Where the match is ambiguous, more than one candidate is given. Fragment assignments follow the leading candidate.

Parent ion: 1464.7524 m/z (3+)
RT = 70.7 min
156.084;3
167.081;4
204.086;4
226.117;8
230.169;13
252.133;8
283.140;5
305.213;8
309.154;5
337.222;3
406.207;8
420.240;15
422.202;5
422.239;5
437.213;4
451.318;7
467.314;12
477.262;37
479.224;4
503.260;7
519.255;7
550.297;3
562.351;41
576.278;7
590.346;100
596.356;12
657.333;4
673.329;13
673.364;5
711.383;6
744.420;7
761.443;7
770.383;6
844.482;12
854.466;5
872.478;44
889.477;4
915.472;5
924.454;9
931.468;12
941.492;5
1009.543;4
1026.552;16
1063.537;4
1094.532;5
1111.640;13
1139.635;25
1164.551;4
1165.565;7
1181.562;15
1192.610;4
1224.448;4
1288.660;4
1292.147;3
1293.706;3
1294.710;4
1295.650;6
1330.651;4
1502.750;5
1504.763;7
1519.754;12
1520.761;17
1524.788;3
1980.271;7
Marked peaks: no assignments
Sequence: no confident match
Precursor neutral mass: 4391.235 Da

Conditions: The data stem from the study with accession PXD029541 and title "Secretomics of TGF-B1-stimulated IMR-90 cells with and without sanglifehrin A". The sample analysed here came from Homo sapiens. The study asks whether the natural product sanglifehrin A, which targets the collagen chaperone cyclophilin B, reduces collagen secretion by activated myofibroblasts. The secreted proteins of TGF-beta1-stimulated IMR-90 lung fibroblasts, with and without sanglifehrin A, were profiled by TMT-labelled quantitative proteomics. Each run holds a fraction of one multiplexed pool. Experimental condition: strain: IMR-90; material: lung fibroblast culture supernatant (secretome); method: TMT multiplexed, Orbitrap Fusion Lumos; extract: tryptic peptides. Proteins were proteolysed with trypsin.